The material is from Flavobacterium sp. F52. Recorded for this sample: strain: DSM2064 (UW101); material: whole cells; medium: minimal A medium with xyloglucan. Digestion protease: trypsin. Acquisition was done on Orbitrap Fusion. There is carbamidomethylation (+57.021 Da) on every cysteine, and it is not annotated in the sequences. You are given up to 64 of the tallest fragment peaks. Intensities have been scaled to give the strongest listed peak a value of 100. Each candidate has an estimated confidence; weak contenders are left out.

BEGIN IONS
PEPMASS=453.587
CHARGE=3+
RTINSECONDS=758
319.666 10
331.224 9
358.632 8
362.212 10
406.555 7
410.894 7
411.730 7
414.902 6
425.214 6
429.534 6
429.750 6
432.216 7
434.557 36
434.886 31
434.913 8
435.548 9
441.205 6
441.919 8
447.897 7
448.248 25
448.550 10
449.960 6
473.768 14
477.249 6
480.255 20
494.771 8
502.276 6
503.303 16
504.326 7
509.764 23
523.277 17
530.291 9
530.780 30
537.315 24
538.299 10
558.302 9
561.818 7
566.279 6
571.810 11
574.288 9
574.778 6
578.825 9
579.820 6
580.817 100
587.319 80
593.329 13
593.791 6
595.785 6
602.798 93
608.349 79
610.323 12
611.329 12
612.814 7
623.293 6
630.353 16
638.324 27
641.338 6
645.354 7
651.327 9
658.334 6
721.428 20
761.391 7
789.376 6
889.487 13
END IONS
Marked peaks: 537.315 y4, 608.349 y5 +A, 721.428 y6 +I, 429.750 y7²⁺ +H, 530.780 y9²⁺ +DS, 587.319 y10²⁺ +I, 638.324 b6, 319.666 b6²⁺, 411.730 b8²⁺ +IA
Peptide: GKIDSHIAAYRK - firm, 99%
Modified residues: none
Calculated mass: 1357.7466 Da
Explained intensity: 28%
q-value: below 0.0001
Observed mass: 1357.739 Da
Order not shown by the fragments: G1-K2, D4-S5, A9-K12